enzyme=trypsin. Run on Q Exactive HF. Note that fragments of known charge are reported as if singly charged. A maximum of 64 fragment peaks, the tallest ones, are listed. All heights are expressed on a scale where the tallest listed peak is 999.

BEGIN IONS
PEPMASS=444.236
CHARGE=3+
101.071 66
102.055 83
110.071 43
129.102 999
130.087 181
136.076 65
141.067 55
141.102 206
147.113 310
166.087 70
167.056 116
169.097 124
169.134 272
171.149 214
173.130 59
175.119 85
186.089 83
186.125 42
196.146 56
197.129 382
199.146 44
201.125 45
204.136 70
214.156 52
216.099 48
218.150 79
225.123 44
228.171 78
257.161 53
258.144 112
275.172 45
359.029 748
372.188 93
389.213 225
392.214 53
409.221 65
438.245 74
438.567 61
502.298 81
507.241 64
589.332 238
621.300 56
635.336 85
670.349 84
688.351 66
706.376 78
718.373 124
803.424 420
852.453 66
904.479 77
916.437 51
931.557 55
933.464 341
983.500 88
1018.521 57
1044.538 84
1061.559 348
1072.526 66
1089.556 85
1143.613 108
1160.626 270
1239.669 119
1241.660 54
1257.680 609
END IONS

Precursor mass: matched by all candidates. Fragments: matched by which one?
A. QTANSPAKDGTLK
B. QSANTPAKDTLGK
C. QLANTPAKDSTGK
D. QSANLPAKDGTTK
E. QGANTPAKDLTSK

Best fit: C
Matched b and y fragment ions: 1 for A, 3 for B, 10 for C, 3 for D and 2 for E.

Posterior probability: 0.99
Fragment matches:
m/z 101.071: a1
m/z 129.102: y1-H2O
m/z 130.087: y1-NH3
m/z 147.113: y1
m/z 186.125: y2-H2O
m/z 204.136: y2
m/z 214.156: a2
m/z 225.123: b2-NH3
m/z 392.214: y4
m/z 409.221: b4-H2O
m/z 438.567: prec-NH3 3+
m/z 507.241: y5
m/z 635.336: y6
m/z 706.376: y7
m/z 803.424: y8
m/z 904.479: y9
m/z 1018.521: y10
m/z 1072.526: y11-NH3
m/z 1089.556: y11